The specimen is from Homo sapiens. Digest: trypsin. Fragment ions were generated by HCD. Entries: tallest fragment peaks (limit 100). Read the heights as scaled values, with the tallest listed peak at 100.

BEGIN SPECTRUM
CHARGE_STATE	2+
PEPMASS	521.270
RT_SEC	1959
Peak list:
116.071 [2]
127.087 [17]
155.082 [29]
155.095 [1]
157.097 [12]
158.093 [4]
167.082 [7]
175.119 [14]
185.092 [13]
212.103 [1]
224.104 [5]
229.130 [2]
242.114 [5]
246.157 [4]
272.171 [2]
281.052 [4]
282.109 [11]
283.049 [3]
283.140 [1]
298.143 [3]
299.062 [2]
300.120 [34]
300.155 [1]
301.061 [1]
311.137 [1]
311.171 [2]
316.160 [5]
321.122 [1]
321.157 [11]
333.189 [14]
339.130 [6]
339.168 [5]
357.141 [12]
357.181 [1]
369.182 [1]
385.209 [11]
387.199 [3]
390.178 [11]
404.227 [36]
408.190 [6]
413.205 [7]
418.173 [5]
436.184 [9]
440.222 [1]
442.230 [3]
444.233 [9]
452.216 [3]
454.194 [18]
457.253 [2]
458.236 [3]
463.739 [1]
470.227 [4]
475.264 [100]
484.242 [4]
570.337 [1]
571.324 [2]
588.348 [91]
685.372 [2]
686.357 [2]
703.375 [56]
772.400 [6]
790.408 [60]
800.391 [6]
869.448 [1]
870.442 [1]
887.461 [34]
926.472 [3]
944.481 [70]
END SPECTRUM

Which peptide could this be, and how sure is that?
PGPSDIAASAR
Confidence: 99%

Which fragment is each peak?
475.264 y5, 588.348 y6, 944.481 y10, 790.408 y8, 703.375 y7, 404.227 y4, 887.461 y9, 300.120 internal PSD, 155.082 b2, 454.194 b5, 127.087 a2, 175.119 y1, 333.189 y3, 185.092 internal PS, 357.141 internal GPSD, 157.097 internal PS-CO, 321.157 b4-H2O, 282.109 internal PSD-H2O, 436.184 b5-H2O, 444.233 y9²⁺, 413.205 internal PSDI, 167.082 internal PS-H2O, 772.400 y8-H2O, 316.160 y3-NH3, 339.168 b4, 242.114 internal GPS, 224.104 internal GPS-H2O, 246.157 y2, 158.093 y1-NH3, 484.242 internal PSDIA, 387.199 y4-NH3, 926.472 y10-H2O, 458.236 y5-NH3, 229.130 y2-NH3, 457.253 y5-H2O, 571.324 y6-NH3, 311.171 a4, 463.739 y10-H2O²⁺, 300.155 internal DIA, 570.337 y6-H2O, 870.442 y9-NH3, 869.448 y9-H2O